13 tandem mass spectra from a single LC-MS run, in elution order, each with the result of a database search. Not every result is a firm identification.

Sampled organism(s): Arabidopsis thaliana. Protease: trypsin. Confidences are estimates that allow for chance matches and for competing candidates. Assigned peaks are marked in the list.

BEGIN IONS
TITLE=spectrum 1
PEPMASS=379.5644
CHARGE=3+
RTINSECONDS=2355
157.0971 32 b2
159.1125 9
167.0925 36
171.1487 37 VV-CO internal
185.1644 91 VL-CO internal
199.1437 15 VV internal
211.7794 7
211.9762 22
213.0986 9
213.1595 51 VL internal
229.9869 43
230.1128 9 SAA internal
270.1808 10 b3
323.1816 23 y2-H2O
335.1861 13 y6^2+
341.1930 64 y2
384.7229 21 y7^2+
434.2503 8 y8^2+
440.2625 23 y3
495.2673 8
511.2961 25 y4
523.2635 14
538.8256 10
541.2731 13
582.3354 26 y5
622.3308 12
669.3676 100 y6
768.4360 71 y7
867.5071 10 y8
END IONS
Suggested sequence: GVLVVSAAVH[Carbamidomethyl]K
Estimated confidence: likely
Competing matches: none close

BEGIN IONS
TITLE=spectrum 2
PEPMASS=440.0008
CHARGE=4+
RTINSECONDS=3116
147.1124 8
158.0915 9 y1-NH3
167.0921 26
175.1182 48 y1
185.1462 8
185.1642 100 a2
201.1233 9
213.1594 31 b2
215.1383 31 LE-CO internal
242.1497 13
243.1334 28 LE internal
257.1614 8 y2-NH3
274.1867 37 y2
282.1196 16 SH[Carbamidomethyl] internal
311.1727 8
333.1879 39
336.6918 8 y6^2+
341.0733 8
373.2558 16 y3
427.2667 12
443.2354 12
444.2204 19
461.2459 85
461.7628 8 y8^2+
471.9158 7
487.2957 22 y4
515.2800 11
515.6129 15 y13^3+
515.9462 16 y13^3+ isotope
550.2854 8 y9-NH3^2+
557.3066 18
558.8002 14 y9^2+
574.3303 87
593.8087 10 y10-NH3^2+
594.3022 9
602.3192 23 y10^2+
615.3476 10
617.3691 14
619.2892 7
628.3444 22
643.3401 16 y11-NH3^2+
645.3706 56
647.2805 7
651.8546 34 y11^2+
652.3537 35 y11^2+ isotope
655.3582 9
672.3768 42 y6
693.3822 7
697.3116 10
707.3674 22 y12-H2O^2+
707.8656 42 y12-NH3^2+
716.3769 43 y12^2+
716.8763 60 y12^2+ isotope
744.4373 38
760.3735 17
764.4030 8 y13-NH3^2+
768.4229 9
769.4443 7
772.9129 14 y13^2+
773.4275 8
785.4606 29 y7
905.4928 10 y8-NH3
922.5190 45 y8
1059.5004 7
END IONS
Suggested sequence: LVLEVSH[Carbamidomethyl]HLGQNVVR
Estimated confidence: probable
Competing matches: none close

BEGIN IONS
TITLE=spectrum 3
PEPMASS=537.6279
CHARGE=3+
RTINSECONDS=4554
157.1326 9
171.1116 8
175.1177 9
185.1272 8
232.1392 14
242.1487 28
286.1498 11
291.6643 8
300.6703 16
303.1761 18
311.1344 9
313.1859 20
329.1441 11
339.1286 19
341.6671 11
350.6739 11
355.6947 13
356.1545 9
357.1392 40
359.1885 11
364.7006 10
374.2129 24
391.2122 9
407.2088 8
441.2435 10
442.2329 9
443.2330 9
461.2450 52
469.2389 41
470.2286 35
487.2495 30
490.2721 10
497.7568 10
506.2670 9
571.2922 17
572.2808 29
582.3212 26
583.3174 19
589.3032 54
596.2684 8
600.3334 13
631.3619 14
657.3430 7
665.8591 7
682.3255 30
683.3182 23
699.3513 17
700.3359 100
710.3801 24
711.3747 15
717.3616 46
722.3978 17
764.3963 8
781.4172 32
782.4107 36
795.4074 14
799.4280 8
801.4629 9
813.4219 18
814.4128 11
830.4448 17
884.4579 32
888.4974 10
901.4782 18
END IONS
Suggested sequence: unassigned

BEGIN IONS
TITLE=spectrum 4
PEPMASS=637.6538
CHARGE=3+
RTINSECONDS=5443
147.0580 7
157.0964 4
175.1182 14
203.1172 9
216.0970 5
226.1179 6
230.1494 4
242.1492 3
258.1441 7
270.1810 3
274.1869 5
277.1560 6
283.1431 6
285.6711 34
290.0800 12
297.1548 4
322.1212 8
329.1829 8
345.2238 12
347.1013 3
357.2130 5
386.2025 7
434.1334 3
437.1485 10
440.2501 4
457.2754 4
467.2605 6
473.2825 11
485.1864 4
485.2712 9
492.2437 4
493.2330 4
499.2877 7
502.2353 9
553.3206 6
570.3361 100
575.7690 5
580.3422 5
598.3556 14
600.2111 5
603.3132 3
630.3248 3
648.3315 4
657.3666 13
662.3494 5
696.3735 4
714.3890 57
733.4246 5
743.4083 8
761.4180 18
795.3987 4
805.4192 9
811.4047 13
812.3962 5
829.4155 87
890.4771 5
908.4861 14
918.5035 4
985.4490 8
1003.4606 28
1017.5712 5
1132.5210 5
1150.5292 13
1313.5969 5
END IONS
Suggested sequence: no confident match

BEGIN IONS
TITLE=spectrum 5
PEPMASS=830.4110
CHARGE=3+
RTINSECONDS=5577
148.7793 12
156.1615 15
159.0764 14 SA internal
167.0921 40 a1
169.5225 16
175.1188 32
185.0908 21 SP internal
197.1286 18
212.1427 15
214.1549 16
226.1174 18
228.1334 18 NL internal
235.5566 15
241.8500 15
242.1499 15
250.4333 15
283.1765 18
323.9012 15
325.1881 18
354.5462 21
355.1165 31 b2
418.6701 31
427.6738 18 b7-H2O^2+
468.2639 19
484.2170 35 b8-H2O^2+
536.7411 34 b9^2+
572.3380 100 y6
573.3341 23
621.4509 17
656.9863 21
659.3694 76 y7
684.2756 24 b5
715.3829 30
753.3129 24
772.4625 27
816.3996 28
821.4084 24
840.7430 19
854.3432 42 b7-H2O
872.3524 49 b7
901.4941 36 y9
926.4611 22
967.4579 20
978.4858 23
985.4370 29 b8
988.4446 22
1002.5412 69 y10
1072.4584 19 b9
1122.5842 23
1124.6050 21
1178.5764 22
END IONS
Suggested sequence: H[Carbamidomethyl]C[Carbamidomethyl]ESLSTLSSTNLTEISPGLSAK
Estimated confidence: unlikely
Competing matches: [Carbamidomethyl]-HC[Carbamidomethyl]ESLSTLSSTNLTEISPGLSAK (unlikely)
The site of the modification is ambiguous.

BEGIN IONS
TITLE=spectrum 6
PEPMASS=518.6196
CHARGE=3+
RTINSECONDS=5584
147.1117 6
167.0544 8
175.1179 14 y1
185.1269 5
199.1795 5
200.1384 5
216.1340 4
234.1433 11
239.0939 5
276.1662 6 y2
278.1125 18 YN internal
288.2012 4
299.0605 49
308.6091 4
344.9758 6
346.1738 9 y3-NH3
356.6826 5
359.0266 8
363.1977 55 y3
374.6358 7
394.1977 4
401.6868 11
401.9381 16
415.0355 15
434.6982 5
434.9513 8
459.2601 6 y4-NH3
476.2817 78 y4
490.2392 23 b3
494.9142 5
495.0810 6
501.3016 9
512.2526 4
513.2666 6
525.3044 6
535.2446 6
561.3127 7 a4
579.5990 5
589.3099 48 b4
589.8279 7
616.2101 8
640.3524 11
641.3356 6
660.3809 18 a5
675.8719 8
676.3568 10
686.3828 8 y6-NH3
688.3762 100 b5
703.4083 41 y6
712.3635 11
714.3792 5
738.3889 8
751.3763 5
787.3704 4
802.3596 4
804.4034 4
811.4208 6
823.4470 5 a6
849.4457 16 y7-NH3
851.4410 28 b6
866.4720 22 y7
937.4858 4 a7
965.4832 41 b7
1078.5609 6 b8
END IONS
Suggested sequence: [Carbamidomethyl]-RFEVVYNLLSTR
Estimated confidence: unlikely
Competing matches: RFE[Carbamidomethyl]VVYNLLSTR (unlikely)
The site of the modification is ambiguous.

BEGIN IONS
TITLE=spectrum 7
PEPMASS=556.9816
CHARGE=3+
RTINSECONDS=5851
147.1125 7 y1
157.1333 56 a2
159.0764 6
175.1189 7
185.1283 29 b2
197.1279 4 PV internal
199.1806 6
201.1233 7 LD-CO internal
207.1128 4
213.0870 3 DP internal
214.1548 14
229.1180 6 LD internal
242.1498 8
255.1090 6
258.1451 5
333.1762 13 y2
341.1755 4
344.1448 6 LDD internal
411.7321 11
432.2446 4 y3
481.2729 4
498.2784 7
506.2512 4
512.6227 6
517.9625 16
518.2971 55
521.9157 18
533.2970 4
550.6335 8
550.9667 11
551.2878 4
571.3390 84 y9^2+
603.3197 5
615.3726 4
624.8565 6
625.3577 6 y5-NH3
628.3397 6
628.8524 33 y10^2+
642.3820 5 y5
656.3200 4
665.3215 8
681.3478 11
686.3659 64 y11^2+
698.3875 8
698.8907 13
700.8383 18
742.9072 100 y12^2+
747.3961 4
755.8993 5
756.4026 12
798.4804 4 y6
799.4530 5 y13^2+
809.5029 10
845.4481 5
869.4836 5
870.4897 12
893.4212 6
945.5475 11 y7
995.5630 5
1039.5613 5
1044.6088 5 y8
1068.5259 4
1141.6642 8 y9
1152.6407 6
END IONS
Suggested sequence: ALLDDPVFRPLVE[Carbamidomethyl]K
Estimated confidence: probable
Competing matches: none close

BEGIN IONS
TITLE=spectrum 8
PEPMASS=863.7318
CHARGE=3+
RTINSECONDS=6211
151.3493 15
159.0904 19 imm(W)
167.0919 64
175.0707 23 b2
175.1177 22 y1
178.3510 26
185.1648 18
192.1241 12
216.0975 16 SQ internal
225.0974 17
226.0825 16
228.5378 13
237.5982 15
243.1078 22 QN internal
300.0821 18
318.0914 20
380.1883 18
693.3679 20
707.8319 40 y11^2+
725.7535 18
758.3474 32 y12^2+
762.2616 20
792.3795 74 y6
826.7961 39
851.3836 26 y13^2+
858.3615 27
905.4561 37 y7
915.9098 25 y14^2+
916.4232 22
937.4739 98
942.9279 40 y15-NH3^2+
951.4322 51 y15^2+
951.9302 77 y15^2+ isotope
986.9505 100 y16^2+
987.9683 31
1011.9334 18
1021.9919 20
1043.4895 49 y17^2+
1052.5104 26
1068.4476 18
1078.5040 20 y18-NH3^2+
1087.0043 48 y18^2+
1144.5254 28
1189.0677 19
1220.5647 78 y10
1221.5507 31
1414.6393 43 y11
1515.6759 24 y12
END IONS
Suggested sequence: SSQNSLAAEWTH[Carbamidomethyl]GEELPNWYGR
Estimated confidence: likely
Competing matches: none close

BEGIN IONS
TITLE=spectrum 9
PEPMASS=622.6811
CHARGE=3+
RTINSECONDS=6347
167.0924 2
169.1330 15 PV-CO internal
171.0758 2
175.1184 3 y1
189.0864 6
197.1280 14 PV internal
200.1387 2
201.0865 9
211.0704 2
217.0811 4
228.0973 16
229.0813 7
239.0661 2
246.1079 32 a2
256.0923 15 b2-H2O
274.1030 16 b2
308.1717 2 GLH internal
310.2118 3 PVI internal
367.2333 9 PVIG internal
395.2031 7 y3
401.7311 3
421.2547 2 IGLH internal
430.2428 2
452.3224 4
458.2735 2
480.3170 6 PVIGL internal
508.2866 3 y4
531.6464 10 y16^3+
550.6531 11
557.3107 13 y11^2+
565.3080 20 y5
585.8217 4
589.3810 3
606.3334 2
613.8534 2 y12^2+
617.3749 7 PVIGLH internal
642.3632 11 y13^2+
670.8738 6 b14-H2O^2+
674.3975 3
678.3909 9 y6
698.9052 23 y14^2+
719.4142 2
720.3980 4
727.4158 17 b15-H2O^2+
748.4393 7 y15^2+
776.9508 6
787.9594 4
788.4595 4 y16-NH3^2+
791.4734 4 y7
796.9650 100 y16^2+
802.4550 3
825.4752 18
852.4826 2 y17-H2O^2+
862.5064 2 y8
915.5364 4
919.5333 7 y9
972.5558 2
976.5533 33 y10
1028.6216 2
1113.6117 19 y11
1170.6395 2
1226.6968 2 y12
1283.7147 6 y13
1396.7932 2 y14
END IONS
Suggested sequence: [Carbamidomethyl]-SEPVIGLHGGALLGIGYR
Estimated confidence: possible
Competing matches: SE[Carbamidomethyl]PVIGLHGGALLGIGYR (unlikely)
The site of the modification is ambiguous.

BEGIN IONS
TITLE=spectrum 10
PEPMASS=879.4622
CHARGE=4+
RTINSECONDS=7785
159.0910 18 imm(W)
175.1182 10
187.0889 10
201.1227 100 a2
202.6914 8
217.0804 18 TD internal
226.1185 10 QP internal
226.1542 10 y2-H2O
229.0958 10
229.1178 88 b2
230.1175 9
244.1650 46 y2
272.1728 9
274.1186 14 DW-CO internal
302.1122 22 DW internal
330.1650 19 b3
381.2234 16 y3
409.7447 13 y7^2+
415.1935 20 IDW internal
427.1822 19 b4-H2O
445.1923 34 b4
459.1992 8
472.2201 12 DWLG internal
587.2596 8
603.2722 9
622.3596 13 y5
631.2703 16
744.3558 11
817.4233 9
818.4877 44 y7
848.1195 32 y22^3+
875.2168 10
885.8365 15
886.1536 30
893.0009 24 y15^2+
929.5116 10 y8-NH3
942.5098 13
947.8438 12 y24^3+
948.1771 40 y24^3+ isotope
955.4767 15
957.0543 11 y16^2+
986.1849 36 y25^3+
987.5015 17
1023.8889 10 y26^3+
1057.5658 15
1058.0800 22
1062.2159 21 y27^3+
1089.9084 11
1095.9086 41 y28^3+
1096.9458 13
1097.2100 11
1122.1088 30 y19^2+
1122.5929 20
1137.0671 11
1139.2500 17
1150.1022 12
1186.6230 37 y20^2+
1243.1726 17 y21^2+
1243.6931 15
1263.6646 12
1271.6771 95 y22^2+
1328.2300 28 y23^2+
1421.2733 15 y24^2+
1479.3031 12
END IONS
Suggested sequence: VETDIDWLGIEESNKPIREELTQPVLQHPK with an M+1 precursor
Estimated confidence: confident
Competing matches: none close

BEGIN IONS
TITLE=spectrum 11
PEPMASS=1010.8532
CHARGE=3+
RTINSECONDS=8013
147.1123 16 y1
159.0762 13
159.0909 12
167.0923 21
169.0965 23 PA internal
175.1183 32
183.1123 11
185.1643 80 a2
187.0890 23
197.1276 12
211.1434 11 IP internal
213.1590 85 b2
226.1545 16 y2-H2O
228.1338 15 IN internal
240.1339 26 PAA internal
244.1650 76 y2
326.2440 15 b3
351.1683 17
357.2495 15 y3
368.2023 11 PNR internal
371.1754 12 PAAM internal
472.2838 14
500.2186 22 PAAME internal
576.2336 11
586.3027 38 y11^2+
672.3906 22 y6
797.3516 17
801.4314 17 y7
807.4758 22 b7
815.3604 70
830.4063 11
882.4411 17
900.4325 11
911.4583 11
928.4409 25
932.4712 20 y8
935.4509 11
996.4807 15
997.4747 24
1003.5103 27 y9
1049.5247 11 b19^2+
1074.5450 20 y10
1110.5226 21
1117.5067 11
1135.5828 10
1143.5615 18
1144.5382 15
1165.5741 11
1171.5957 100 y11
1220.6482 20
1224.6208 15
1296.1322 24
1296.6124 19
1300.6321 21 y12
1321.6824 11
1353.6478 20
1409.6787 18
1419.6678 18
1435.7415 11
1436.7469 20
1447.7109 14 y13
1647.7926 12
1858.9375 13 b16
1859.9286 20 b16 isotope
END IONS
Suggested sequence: VIINPNRPSTQTNFFEPAAMESIDIPK with an M+1 precursor
Estimated confidence: likely
Competing matches: VIINPNRPSTQTN[Deamidated]FFEPAAMESIDIPK (unlikely)
A deamidated peptide is hard to tell from a heavier isotope of the unmodified one.

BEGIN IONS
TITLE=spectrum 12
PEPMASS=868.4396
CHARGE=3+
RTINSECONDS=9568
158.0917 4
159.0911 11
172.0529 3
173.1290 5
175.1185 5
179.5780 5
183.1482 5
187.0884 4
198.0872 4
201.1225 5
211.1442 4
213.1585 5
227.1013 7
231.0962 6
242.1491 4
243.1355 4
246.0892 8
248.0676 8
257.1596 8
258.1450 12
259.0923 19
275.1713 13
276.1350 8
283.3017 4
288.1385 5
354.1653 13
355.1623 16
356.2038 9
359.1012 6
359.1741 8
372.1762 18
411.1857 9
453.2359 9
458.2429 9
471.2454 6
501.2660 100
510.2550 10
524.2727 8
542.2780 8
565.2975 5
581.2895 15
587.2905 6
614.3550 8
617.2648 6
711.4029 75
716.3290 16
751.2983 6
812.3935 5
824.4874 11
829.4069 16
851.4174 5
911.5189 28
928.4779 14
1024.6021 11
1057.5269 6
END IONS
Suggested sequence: unassigned

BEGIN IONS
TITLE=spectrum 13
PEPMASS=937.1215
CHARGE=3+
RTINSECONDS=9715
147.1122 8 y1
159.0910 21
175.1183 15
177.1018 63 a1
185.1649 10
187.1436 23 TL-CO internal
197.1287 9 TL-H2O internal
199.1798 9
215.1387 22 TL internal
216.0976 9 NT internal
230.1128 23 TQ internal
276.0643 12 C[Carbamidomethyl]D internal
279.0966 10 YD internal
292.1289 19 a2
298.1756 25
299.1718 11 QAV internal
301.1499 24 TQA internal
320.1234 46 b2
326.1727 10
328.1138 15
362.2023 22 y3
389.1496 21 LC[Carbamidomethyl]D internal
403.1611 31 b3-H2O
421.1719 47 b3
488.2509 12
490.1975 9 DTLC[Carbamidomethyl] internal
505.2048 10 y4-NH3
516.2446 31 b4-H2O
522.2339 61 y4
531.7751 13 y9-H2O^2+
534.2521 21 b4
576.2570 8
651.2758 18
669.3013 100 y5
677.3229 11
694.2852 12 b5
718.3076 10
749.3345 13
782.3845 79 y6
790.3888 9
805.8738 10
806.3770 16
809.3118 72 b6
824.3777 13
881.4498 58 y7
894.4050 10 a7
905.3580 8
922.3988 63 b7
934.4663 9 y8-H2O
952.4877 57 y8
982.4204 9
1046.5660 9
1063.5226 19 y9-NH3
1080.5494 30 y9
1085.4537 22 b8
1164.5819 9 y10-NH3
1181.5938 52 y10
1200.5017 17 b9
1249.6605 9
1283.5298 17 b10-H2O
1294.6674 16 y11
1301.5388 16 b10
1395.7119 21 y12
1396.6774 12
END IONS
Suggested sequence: [Carbamidomethyl]-FDTLC[Carbamidomethyl]DLYDTLTITQAVIFC[Carbamidomethyl]NTK
Estimated confidence: likely
Competing matches: FD[Carbamidomethyl]TLC[Carbamidomethyl]DLYDTLTITQAVIFC[Carbamidomethyl]NTK (unlikely)
The site of the modification is ambiguous.